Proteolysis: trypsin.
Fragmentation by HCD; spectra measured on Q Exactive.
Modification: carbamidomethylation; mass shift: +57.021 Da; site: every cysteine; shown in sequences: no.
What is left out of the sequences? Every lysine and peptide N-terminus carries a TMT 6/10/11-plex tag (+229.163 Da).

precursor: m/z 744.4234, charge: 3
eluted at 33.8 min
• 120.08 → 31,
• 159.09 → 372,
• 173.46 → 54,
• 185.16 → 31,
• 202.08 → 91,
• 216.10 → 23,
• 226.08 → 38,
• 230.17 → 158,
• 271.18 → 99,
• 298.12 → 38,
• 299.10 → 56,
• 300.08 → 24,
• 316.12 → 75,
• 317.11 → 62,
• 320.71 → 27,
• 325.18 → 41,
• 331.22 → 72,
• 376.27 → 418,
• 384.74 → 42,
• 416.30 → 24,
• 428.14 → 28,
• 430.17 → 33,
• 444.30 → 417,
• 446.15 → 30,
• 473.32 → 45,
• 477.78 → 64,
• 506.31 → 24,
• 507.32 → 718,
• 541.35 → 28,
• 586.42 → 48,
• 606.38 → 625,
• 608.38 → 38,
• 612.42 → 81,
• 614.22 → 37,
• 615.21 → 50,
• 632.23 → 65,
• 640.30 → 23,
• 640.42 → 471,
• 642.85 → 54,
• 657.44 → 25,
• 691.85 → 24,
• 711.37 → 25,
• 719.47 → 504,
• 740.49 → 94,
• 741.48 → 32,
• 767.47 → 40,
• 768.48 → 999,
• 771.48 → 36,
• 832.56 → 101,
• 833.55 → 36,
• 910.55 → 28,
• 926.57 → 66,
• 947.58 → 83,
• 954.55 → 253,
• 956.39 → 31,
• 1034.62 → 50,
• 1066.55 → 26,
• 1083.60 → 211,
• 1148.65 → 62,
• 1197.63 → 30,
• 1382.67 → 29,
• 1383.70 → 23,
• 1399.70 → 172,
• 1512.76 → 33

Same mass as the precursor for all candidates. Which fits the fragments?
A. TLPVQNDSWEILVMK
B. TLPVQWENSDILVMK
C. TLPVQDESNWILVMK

Candidate B: TLPVQWENSDILVMK.

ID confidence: near certain
Peak identities: 159.09 imm. W, 202.08 internal NS, 230.17 tag ion, 299.10 internal NSD-H2O, 317.11 internal NSD, 325.18 internal PVQ, 331.22 b1, 376.27 y1, 416.30 a2, 430.17 internal WEN, 444.30 b2, 446.15 internal ENSD, 507.32 y2, 541.35 b3, 606.38 y3, 612.42 a4, 640.42 b4, 719.47 y4, 740.49 a5, 768.48 b5, 926.57 a6, 947.58 y6, 954.55 b6, 1083.60 b7, 1148.65 y8, 1197.63 b8, 1382.67 b10-NH3, 1399.70 b10